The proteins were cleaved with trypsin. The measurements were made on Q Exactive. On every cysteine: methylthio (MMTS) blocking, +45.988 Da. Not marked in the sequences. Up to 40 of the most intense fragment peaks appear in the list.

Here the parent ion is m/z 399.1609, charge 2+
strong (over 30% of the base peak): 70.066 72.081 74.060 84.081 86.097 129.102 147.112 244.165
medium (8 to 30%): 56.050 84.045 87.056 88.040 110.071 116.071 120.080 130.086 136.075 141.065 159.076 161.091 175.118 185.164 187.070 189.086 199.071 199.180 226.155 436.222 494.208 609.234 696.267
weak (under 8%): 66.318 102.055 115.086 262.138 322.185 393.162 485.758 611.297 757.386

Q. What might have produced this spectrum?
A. TSDTCPK
Assignment confidence: 0.99

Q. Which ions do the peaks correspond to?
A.
Imm-P: 70.066
a1: 74.060
Imm-K-NH3: 84.081
Imm-D: 88.040
y1-H2O: 129.102
y1-NH3: 130.086
y1: 147.112
a2: 161.091
b2: 189.086
y2-H2O: 226.155
y2: 244.165
y3: 393.162
y4: 494.208
y5: 609.234
y6: 696.267

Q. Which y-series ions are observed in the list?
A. y1, y2, y3, y4, y5 and y6.